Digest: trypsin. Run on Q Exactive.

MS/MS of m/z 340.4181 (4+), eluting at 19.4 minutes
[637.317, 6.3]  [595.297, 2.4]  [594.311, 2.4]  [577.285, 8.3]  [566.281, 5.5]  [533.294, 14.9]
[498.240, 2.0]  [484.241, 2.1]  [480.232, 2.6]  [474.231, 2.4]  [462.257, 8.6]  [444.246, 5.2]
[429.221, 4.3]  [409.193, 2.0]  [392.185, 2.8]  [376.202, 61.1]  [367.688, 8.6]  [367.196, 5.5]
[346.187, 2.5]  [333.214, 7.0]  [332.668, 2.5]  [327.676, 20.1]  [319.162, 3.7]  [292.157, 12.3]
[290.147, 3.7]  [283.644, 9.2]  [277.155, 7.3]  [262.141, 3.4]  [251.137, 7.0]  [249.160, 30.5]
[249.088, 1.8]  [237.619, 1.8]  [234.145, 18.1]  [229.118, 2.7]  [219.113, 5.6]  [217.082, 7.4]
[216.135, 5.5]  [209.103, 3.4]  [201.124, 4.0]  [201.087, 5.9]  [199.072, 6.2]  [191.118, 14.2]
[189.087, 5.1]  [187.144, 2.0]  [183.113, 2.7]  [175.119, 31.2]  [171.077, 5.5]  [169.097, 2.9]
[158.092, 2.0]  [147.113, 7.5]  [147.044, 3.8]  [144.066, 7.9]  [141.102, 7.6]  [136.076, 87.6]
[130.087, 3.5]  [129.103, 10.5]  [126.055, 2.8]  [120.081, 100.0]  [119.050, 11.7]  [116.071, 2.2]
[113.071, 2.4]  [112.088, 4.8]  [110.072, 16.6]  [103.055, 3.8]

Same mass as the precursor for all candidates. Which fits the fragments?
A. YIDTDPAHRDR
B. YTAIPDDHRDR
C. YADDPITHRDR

The answer is A, YIDTDPAHRDR.

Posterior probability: 99%
Labelled peaks: y1 175.119, y2 290.147, y4 2+ 292.157, y5 2+ 327.676, y6 2+ 376.202, y6 3+ 251.137, y8 2+ 484.241, b2 277.155, b3 392.185, y1-NH3 158.092, y3-NH3 429.221, y4-NH3 566.281, y4-NH3 2+ 283.644, y5-NH3 637.317, y5-NH3 2+ 319.162, y6-H2O 2+ 367.196, y6-NH3 2+ 367.688, a2 249.160, internal-PA-CO 141.102, internal-PA 169.097, internal-DT-CO 189.087, internal-DT-H2O 199.072, internal-ID-CO 201.124, internal-AH 209.103, internal-DT 217.082, internal-ID 229.118, internal-HRD 409.193, internal-PAHR 462.257, internal-AHRD 480.232, internal-PAHRD 577.285, imm H 110.072, imm R-NH3 112.088, imm Y 136.076